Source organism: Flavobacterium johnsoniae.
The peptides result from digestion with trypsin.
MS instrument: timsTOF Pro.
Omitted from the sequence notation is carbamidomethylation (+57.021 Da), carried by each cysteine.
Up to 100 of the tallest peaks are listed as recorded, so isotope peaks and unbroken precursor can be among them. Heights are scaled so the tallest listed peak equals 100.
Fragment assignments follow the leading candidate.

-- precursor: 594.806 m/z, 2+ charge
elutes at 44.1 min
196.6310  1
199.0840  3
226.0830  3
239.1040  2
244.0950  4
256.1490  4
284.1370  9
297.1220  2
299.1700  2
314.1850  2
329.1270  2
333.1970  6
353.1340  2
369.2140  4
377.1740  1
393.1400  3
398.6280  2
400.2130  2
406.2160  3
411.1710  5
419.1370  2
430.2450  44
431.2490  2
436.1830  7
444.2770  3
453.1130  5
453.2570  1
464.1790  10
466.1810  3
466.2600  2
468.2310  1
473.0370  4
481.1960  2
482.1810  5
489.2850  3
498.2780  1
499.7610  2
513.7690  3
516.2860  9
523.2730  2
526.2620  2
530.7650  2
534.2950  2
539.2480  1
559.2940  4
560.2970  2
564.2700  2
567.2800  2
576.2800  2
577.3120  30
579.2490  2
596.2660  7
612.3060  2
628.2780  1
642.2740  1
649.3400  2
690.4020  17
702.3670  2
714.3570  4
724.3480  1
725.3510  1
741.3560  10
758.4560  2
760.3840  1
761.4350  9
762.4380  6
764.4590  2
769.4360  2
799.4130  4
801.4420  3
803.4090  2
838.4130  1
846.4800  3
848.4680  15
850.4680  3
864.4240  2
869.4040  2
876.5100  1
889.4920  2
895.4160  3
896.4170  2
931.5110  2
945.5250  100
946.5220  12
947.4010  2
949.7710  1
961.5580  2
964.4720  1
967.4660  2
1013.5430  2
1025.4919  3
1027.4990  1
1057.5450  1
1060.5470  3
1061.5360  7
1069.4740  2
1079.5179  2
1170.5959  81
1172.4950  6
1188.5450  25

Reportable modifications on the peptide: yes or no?
No, none.

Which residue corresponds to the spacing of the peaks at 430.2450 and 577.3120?
The interval measures 147.0670 and matches phenylalanine (F), residue mass 147.0684.

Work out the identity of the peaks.
* 333.1970 = y2
* 430.2450 = y3
* 577.3120 = y4
* 690.4020 = y5
* 761.4350 = y6
* 848.4680 = y7
* 945.5250 = y8
* 1060.5470 = y9
* 244.0950 = b2
* 612.3060 = b6
* 226.0830 = b2-H2O
* 481.1960 = b5-H2O
* 482.1810 = b5-NH3
* 741.3560 = b7-H2O
* 838.4130 = b8-H2O
* 1025.4919 = b9-NH3
* 369.2140 = internal-PSAL
* 516.2860 = internal-PSALF
* 431.2490 = y3 M+1
* 762.4380 = y6 M+1
* 946.5220 = y8 M+1

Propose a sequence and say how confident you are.
- QDPSALFPWK (prob. 0.99)

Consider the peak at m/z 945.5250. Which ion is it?
The signal at m/z 945.5250 is annotated y8: the last 8 residues (PSALFPWK), charge 1+.